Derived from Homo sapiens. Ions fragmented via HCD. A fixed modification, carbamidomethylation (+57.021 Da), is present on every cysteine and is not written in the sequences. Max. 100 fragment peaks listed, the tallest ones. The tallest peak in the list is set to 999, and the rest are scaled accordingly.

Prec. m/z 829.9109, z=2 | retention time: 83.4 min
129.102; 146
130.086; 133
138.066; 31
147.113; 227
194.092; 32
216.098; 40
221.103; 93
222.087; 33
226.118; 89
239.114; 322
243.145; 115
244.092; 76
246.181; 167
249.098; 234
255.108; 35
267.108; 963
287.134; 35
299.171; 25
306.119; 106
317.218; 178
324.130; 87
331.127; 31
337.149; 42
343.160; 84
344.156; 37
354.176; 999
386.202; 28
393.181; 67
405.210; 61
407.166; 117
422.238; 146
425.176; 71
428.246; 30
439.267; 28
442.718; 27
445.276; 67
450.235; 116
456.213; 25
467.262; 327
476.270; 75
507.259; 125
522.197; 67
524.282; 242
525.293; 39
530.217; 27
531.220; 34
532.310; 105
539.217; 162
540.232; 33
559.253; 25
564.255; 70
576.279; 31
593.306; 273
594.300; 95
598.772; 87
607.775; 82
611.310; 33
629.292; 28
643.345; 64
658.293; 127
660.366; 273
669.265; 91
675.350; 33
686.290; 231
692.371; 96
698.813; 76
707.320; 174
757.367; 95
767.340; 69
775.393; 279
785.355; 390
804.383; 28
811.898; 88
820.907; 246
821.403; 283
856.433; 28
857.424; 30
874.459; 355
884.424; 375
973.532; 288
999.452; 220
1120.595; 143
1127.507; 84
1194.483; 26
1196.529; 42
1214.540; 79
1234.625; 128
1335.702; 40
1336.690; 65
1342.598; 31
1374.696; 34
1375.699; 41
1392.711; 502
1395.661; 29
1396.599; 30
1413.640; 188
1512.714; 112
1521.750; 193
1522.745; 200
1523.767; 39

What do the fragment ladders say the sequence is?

Precursor: m/z 829.9109; charge: 2+; neutral mass: 1657.807 Da.

Stepping through the y ions from the C-terminus, beginning from water plus a proton (19.018):
y1 147.113: +128.095 = K
y2 246.181: +99.068 = V
y3 317.218: +71.037 = A
y4 445.276: +128.058 = Q
y5 532.310: +87.034 = S
y6 660.366: +128.056 = Q
y7 775.393: +115.027 = D
y8 874.459: +99.066 = V
y9 973.532: +99.073 = V
y10 1120.595: +147.063 = F
y11 1234.625: +114.030 = N
y13 1392.711: +158.086 = a gap (could be A + S, or G + T, in either order)
y14 1521.750: +129.039 = E
Last y ion to MH+: 137.06 = H

From the N-terminus, the b series, with one proton (1.007) as its origin:
b2 267.108: +266.101 = a gap (could be E + H, in either order)
b3 324.130: +57.022 = G
b4 425.176: +101.046 = T
b5 539.217: +114.041 = N
b6 686.290: +147.073 = F
b7 785.355: +99.065 = V
b8 884.424: +99.069 = V
b9 999.452: +115.028 = D
b10 1127.507: +128.055 = Q
b11 1214.540: +87.033 = S
b12 1342.598: +128.058 = Q
b13 1413.640: +71.042 = A
b14 1512.714: +99.074 = V
Step from the final b ion to the whole peptide (MH+ - H2O): 128.09 = K

With a calculated mass of 1657.806 Da, HEGTNFVVDQSQAVK is the matched peptide.

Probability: 99%
Peak labels: y(1)-H2O = 129.102 | y(1)-NH3 = 130.086 | y(1) = 147.113 | internal-TN = 216.098 | a(2) = 239.114 | internal-DQ = 244.092 | y(2) = 246.181 | b(2)-H2O = 249.098 | b(2) = 267.108 | internal-SQA = 287.134 | internal-QAV = 299.171 | b(3)-H2O = 306.119 | y(3) = 317.218 | b(3) = 324.130 | internal-VDQ = 343.160 | internal-QSQ = 344.156 | internal-SQAV = 386.202 | b(7)++ = 393.181 | b(4)-H2O = 407.166 | b(4) = 425.176 | y(4)-NH3 = 428.246 | b(8)++ = 442.718 | y(4) = 445.276 | b(5)-NH3 = 522.197 | y(5) = 532.310 | b(5) = 539.217 | b(10)++ = 564.255 | b(11)-H2O++ = 598.772 | b(11)++ = 607.775 | y(6)-NH3 = 643.345 | a(6) = 658.293 | y(6) = 660.366 | b(6)-NH3 = 669.265 | b(6) = 686.290 | b(13)-NH3++ = 698.813 | b(13)++ = 707.320 | b(7)-H2O = 767.340 | y(7) = 775.393 | b(7) = 785.355 | p-H2O++ = 820.907 | p-NH3++ = 821.403 | a(8) = 856.433 | y(8)-NH3 = 857.424 | y(8) = 874.459 | b(8) = 884.424 | y(9) = 973.532 | b(9) = 999.452 | y(10) = 1120.595 | b(10) = 1127.507 | b(11)-H2O = 1196.529 | b(11) = 1214.540 | y(11) = 1234.625 | y(12) = 1335.702 | b(12) = 1342.598 | y(13)-H2O = 1374.696 | y(13)-NH3 = 1375.699 | y(13) = 1392.711 | b(13)-NH3 = 1396.599 | b(13) = 1413.640 | b(14) = 1512.714 | y(14) = 1521.750 | y(14) 13C = 1522.745